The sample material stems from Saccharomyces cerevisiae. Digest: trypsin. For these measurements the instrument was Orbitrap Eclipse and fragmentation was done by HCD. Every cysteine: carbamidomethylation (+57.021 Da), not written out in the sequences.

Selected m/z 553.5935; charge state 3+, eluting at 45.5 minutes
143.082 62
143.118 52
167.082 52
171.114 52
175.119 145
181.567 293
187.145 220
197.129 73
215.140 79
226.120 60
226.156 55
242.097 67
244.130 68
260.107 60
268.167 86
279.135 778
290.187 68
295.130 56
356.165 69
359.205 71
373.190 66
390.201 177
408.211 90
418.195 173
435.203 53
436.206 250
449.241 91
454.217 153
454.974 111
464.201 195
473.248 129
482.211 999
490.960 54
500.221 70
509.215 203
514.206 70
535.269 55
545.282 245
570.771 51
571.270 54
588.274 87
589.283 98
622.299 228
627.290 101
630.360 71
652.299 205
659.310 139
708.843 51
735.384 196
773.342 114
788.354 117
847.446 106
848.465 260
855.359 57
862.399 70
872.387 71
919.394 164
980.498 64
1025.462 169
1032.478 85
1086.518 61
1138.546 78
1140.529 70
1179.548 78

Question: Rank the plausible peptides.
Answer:
1. IGN(deam)GHFIMEADNPSR (95%)

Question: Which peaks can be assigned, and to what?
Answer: y(1) (175.119) | y(3) (359.205) | y(4) (473.248) | y(5) (588.274) | y(6) (659.310) | y(7) (788.354) | y(8) (919.394) | y(9) (1032.478) | y(10) (1179.548) | y(14)++ (773.342) | b(2) (171.114) | b(6) (627.290) | b(8)++ (436.206) | a(2) (143.118)

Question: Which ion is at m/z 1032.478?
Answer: m/z 1032.478 = y(9); the last 9 residues (IMEADNPSR), charge 1+.